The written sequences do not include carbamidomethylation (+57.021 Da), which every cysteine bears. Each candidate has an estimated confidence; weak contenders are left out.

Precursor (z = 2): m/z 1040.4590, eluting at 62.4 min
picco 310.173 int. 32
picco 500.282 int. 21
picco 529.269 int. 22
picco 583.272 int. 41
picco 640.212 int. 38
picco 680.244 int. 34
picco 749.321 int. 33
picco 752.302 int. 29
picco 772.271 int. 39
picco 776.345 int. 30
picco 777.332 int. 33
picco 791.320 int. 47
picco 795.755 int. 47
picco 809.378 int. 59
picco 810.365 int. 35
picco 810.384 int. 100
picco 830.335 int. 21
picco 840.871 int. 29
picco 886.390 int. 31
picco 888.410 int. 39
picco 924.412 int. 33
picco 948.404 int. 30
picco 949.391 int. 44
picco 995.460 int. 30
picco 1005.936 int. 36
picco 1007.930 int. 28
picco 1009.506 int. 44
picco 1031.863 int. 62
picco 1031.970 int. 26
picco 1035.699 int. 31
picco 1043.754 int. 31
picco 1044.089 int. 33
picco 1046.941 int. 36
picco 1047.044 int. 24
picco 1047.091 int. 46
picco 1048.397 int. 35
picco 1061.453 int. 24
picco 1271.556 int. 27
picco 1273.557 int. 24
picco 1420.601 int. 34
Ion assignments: y2 = 310.173, b5 = 500.282, b13^2+ = 749.321, y6 = 809.378, b8 = 888.410, y7 = 924.412, y15^2+ = 948.404, p-17^2+ = 1031.970, y8 = 1061.453, b11 = 1271.556, y11 = 1420.601
Hits:
1. ALMALCDLMHDPECIYK (prob. 0.99)
Calculated monoisotopic mass: 2078.9298 Da | Share of listed intensity explained: 25% | Bonds covered: 9 of 16 | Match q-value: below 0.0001 | Precursor neutral mass: 2078.903 Da | Order not shown by the fragments: A1-L2, M3-L5, D7-L8, P12-E13, C14-I15, Y16-K17

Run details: Proteolytic enzyme: trypsin. The instrument was timsTOF Pro.